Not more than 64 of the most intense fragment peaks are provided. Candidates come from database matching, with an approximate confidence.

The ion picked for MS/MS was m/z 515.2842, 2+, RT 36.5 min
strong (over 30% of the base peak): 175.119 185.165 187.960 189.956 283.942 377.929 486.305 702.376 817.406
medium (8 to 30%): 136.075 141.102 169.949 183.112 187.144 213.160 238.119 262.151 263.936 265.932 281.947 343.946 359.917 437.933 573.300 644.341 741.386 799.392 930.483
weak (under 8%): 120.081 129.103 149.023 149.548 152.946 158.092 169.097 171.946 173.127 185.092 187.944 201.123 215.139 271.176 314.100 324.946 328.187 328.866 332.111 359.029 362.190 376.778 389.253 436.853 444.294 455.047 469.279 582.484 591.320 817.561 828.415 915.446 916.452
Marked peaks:
175.119	y1
389.253	y3
486.305	y4
702.376	y6
817.406	y7
930.483	y8
213.160	b2
328.187	b3
158.092	y1-NH3
271.176	y2-NH3
469.279	y4-NH3
799.392	y7-H2O
185.165	a2
314.100	int DSE-H2O
332.111	int DSE
Likeliest peptide: VIDSEPTIR (near certain)
Calculated monoisotopic mass: 1028.5502 Da
Precursor mass error: +3.5 ppm
Explained intensity: 38%
Bond coverage: 6 of 8
Taxon: Salpingoeca rosetta
Residues the ladder does not order: S4-E5, T7-I8

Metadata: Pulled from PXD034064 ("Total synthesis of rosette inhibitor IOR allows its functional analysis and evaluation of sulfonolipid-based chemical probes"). Photoaffinity probe (7.5 µM) labelling with UV crosslinking, then click chemistry to biotin-TAMRA. Streptavidin enrichment with on-bead trypsin/Lys-C digestion, or in-gel digestion. Nano-LC on a 50 cm C18 column, DDA on Q Exactive Plus/HF. The protease here was trypsin.